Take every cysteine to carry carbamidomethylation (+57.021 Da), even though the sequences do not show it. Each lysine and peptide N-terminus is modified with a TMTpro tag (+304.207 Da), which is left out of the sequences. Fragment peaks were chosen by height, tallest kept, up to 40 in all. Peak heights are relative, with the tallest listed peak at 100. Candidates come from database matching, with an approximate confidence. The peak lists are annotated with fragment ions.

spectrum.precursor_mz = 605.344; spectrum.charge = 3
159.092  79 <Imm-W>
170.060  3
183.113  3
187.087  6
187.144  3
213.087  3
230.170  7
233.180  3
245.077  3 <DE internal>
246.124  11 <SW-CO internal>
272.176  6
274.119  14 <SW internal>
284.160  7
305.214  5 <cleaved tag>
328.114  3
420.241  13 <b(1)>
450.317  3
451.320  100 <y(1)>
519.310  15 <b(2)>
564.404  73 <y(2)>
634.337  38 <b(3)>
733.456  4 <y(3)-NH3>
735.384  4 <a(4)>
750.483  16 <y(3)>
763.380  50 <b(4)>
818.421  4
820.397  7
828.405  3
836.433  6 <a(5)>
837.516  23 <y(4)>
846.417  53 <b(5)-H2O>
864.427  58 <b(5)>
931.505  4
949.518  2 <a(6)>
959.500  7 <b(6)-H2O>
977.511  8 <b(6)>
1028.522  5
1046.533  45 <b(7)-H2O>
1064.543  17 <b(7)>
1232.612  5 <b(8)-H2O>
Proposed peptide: DVDETISWIK
Confidence in the match: 99%
Modified residues: only the fixed ones
Calculated mass: 1813.0119 Da
Matched intensity: 90%
Observed mass: 1813.010 Da

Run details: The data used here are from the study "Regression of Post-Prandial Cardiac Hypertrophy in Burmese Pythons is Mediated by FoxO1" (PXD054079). Sample origin: Python bivittatus. Digestion enzyme: trypsin. Instrument of acquisition: Q Exactive HF-X. Fragment peaks have been charge-reduced to 1+ wherever their charge could be determined.